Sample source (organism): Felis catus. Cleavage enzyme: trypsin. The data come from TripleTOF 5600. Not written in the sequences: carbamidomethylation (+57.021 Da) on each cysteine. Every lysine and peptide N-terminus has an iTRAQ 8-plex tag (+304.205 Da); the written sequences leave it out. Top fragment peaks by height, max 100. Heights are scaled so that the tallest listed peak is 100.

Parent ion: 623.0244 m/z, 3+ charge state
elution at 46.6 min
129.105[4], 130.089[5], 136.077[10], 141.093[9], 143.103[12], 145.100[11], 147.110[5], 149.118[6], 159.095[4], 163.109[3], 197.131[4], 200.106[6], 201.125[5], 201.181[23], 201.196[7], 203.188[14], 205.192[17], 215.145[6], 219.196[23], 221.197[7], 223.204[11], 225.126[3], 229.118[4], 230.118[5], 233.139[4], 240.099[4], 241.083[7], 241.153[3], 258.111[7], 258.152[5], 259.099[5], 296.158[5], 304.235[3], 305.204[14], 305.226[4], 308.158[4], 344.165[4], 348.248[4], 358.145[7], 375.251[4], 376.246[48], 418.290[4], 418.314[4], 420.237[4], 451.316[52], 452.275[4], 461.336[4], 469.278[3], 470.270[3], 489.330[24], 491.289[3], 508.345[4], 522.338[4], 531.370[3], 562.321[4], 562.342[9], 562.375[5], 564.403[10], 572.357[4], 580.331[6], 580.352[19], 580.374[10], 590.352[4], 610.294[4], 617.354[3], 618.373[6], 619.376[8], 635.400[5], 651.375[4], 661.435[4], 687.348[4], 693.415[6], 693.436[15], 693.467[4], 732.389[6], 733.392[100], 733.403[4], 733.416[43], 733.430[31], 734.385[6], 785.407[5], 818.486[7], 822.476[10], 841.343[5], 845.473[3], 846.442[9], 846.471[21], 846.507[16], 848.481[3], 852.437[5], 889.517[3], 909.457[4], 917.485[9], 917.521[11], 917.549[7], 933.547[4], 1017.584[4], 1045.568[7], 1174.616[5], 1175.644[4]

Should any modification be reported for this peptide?
Negative.

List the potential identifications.
ALEDLAQELEK
Estimated probability: 99%

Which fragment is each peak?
{"y1": 451.316, "y2": 580.352, "y3": 693.436, "y4": 822.476, "b1": 376.246, "b2": 489.330, "b3": 618.373, "b4": 733.403, "b5": 846.471, "b6": 917.521, "b7": 1045.568, "b8": 1174.616, "y2-H2O": 562.342, "a1": 348.248, "a2": 461.336, "a5": 818.486, "a6": 889.517, "a7": 1017.584, "p-NH3 3+": 617.354}

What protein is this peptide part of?
Spectrin beta chain (SPTB, A0ABI8ABE0), residues 480 to 490.

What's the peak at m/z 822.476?
Identity of m/z 822.476: y4 - the last 4 residues (ELEK), charge 1+.

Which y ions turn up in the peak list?
y1, y2, y3 and y4.